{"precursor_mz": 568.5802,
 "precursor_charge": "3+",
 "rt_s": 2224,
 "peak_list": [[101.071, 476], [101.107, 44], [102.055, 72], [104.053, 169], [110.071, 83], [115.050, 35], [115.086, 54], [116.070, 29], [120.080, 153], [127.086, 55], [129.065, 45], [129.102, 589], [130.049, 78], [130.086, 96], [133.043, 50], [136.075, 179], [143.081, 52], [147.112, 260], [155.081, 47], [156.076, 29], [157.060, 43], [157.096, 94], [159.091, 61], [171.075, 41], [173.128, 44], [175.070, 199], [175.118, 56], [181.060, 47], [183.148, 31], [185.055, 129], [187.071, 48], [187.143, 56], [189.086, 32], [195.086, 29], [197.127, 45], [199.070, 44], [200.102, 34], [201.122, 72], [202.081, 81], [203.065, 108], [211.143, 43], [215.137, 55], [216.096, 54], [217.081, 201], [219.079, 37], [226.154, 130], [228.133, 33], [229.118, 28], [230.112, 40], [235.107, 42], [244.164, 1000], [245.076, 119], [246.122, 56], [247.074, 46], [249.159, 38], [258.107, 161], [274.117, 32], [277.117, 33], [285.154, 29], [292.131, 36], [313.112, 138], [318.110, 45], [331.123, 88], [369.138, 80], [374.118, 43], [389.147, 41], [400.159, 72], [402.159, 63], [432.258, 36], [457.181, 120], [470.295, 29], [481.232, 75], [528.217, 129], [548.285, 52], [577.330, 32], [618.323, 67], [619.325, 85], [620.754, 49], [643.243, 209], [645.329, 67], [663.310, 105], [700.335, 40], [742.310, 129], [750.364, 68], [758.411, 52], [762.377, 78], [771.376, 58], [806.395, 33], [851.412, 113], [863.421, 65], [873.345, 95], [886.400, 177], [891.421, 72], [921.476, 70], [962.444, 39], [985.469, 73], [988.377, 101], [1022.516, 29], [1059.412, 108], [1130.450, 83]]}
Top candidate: DSQAADMVDAGHFDPK, almost certain, 99%
Monoisotopic mass: 1702.7257 Da
Bond coverage: 9 of 15
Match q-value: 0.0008
Protein: Spectrin beta chain (LOC116290061, A0A6P8HCV3)
Protein positions: 1485-1500
Neutral mass: 1702.719 Da
Order taken from the database: D1-S2, A5-M7, G11-D14
Peak annotations:
y1 147.112
y2 244.164
y6 700.335
y7 771.376
y8 886.400
y9 985.469
b2 203.065
b3 331.123
b4 402.159
y1-H2O 129.102
y1-NH3 130.086
y2-H2O 226.154
b2-H2O 185.055
b3-H2O 313.112
a2 175.070
internal AAD 258.107
internal ADM 318.110
internal AADM 389.147
internal HFD 400.159
internal GHFD 457.181
Imm-Q 101.071
Imm-K 101.107
Imm-M 104.053
Imm-H 110.071
Imm-F 120.080

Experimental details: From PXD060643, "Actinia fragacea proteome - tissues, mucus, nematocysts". Sampled organism(s): Actinia fragacea. Experimental condition: extract: SDT buffer protein extract, trypsin digest. Peptides were generated by digestion with trypsin. Tandem mass spectra were obtained on Q Exactive HF by means of HCD fragmentation.